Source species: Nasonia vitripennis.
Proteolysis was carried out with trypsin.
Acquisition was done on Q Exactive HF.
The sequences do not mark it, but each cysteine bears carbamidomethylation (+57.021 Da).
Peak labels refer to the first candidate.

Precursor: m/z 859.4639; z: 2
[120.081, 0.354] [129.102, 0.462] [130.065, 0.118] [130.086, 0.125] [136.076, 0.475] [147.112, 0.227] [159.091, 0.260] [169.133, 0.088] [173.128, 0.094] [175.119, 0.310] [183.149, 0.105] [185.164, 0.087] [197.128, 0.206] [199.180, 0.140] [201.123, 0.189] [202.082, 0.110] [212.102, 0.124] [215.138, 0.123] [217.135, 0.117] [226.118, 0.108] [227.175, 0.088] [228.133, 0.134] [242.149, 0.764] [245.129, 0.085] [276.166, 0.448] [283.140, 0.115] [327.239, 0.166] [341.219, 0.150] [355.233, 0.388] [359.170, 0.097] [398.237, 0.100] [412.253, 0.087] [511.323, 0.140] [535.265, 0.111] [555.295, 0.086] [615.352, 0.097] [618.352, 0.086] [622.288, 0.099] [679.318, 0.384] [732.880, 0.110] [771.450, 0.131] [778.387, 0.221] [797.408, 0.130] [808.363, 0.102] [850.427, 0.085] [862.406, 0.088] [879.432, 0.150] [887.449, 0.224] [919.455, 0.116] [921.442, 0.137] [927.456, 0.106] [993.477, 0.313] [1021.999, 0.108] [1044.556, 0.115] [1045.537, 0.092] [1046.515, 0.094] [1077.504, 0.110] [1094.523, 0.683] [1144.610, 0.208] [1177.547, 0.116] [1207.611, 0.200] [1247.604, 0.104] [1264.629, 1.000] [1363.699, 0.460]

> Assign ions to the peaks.
y1 +R: 175.119
y4 +SIC: 535.265
y6 +GS: 679.318
y7 +V: 778.387
y8 +T: 879.432
y9 +N: 993.477
y10 +T: 1094.523
y11 +I: 1207.611
y12 +G: 1264.629
y13 +V: 1363.699
b3 +GAL: 242.149
b4 +I: 355.233
b6 +VG: 511.323
y8-NH3: 862.406
y10-NH3: 1077.504
y12-NH3: 1247.604
a4: 327.239
internal-TV-CO: 173.128
internal-IT-H2O: 197.128
internal-LI-CO: 199.180
internal-TV: 201.123
internal-IT: 215.138
internal-LI: 227.175

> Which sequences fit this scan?
GALIVGITNTVGSSICR
Assignment confidence: confident, 99%
Lower-ranked matches: none

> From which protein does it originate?
glutamine--fructose-6-phosphate transaminase (isomerizing) (100122547, A0A7M7IND0), residues 451 to 467.

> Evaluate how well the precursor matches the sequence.
The m/z should be 859.4669 in theory, so the error is -3.5 ppm.

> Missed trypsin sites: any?
None present.